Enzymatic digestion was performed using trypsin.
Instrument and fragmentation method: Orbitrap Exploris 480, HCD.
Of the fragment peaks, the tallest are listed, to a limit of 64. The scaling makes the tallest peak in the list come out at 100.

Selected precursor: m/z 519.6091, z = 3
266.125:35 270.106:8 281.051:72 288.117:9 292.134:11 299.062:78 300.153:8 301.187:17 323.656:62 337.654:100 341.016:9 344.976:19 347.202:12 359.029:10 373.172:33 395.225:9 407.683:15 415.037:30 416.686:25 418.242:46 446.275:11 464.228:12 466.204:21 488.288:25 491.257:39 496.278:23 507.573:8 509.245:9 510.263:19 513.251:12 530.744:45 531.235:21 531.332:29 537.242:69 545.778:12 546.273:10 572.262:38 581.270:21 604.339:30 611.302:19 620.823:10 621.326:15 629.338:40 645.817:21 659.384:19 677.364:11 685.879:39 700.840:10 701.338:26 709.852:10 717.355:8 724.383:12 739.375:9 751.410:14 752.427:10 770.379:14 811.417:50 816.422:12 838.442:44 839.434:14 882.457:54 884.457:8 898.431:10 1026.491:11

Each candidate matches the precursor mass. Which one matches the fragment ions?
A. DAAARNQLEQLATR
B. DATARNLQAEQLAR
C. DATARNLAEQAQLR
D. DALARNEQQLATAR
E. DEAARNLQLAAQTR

(D)

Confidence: high
Interpreted peaks: y3 at 347.202, y4 at 418.242, y5 at 531.332, y6 at 659.384, y11^2 at 629.338, y12^2 at 685.879, b3 at 300.153, b7 at 770.379, b8 at 898.431, b9 at 1026.491, y11-NH3^2 at 620.823, y12-NH3^2 at 677.364, b5-NH3 at 510.263, y11-NH3^2 13C at 621.326
Another precursor seems to contribute: HQAEAHASIDTFTK/3 at m/z 519.26, with b2 at 266.125, b4 at 466.204, y4 at 496.278, b5 at 537.242, y5 at 611.302, y6 at 724.383, y7 at 811.417, y8 at 882.457